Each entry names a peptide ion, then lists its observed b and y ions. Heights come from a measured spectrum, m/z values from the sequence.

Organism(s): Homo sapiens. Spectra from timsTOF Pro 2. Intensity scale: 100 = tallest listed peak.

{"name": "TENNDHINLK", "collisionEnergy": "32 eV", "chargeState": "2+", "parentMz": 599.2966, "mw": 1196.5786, "mz": [487.324, 624.383, 967.496, 938.396, 711.269, 374.240, 739.410, 345.140, 231.098, 853.453, 1051.480, 1096.538, 574.210, 459.183, 260.197, 824.353], "i": [100, 99, 53, 50, 37, 35, 35, 27, 23, 23, 23, 22, 22, 18, 13, 11], "label": ["y4", "y5", "y8", "b8", "b6", "y3", "y6", "b3", "b2", "y7", "b9", "y9", "b5", "b4", "y2", "b7"]}

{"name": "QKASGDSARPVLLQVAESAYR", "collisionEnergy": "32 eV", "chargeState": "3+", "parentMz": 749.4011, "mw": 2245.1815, "mz": [451.228, 786.946, 328.198, 696.331, 916.487, 830.462, 995.521, 726.402, 415.230, 923.458, 673.377, 575.317, 496.251, 960.003, 795.400, 409.219, 625.294], "i": [100, 97, 77, 62, 58, 45, 43, 40, 38, 33, 31, 30, 28, 28, 26, 24, 14], "label": ["b9^2", "y14^2", "b3", "y6", "y17^2", "y15^2", "y19^2", "b14^2", "b4", "y8", "y12^2", "y10^2", "y4", "y18^2", "y7", "y3", "y5"]}

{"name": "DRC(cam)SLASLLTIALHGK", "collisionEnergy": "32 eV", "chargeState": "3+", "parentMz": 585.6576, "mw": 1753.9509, "mz": [903.435, 525.314, 632.282, 638.398, 519.198, 739.446, 852.530, 341.193, 559.287, 272.135, 370.227, 790.351, 508.763, 432.166, 703.319, 452.221, 965.614, 352.163, 204.134, 1117.567, 454.277, 1016.519], "i": [100, 79, 75, 75, 70, 61, 61, 52, 50, 50, 50, 50, 47, 41, 31, 29, 28, 28, 23, 22, 12, 11], "label": ["b8", "y5", "b5", "y6", "b4", "y7", "y8", "y3", "b10^2", "b2", "y7^2", "b7", "b9^2", "b3", "b6", "b8^2", "y9", "b6^2", "y2", "b10", "y4", "b9"]}

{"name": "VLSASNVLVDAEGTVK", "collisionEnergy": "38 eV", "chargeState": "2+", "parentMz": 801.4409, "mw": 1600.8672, "mz": [347.229, 719.357, 404.250, 931.509, 671.372, 1030.578, 1144.621, 1389.722, 818.425, 533.293, 604.330, 458.261, 572.304, 1231.653, 1302.690], "i": [100, 90, 86, 81, 71, 67, 59, 55, 52, 38, 21, 19, 17, 17, 17], "label": ["y3", "y7", "y4", "y9", "b7", "y10", "y11", "y14", "y8", "y5", "y6", "b5", "b6", "y12", "y13"]}

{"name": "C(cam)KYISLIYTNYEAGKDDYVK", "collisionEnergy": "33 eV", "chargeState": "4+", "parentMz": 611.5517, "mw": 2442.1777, "mz": [594.283, 639.298, 824.415, 651.304, 765.396, 524.271, 409.245, 1024.495, 652.312, 246.181, 896.444, 895.452, 452.196, 565.280, 783.360, 1187.558, 384.200, 701.828, 1142.591], "i": [100, 63, 52, 49, 44, 43, 40, 40, 24, 23, 21, 20, 12, 10, 10, 10, 9, 9, 9], "label": ["y10^2", "y5", "y7", "y11^2", "b6", "y4", "y3", "y9", "b5", "y2", "y15^2", "y8", "b3", "b4", "y13^2", "y10", "y6^2", "y12^2", "b9"]}

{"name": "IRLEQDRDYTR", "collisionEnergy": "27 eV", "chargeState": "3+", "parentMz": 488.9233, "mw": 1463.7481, "mz": [598.289, 439.230, 477.225, 383.277, 554.257, 513.770, 645.826, 755.405, 595.302, 456.257, 276.167, 512.319, 541.747, 355.683, 640.378], "i": [100, 35, 34, 32, 27, 21, 21, 20, 18, 17, 16, 13, 10, 5, 5], "label": ["y9^2", "y3", "y7^2", "b3", "y4", "b8^2", "b10^2", "b6", "b9^2", "b7^2", "y2", "b4", "y8^2", "y5^2", "b5"]}

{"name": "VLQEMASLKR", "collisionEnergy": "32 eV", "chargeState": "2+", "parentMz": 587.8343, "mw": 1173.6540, "mz": [503.330, 1075.593, 705.408, 574.367, 416.298, 303.214, 962.509, 834.450, 470.261], "i": [100, 79, 64, 61, 60, 56, 53, 51, 30], "label": ["y4", "y9", "y6", "y5", "y3", "y2", "y8", "y7", "b4"]}

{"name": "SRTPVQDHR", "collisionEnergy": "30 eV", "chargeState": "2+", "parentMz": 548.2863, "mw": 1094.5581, "mz": [312.178, 784.395, 442.241, 751.385, 669.368, 555.263, 852.432], "i": [100, 55, 37, 36, 33, 21, 17], "label": ["y2", "b7", "b4", "y6", "b6", "y4", "y7"]}

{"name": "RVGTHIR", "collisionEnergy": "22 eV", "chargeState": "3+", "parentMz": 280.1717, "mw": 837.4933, "mz": [213.135, 288.203, 175.119, 313.198, 425.262, 583.331, 526.310, 682.399], "i": [100, 90, 77, 62, 56, 32, 31, 28], "label": ["y3^2", "y2", "y1", "b3", "y3", "y5", "y4", "y6"]}

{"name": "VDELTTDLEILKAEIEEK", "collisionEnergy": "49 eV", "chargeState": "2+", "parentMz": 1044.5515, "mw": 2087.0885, "mz": [276.155, 405.198, 344.145, 518.282, 558.277, 1429.778, 718.362, 1201.667, 846.457, 1441.778, 1242.646, 1314.751, 647.325, 457.229, 1072.625, 1530.826, 1129.562, 959.541, 774.352, 1016.478, 887.436], "i": [100, 91, 90, 81, 70, 61, 59, 58, 44, 38, 35, 35, 34, 31, 30, 27, 26, 16, 15, 15, 14], "label": ["y2", "y3", "b3", "y4", "b5", "y12", "y6", "y10", "y7", "b13", "b11", "y11", "y5", "b4", "y9", "y13", "b10", "y8", "b7", "b9", "b8"]}

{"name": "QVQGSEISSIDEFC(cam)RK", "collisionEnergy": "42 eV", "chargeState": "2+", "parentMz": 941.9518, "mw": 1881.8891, "mz": [1527.711, 1141.531, 356.193, 854.383, 413.214, 1470.689, 1254.615, 1054.499, 500.246, 739.356, 610.313, 1383.657, 742.373], "i": [100, 96, 80, 65, 61, 61, 57, 53, 47, 27, 24, 22, 20], "label": ["y13", "y9", "b3", "y6", "b4", "y12", "y10", "y8", "b5", "y5", "y4", "y11", "b7"]}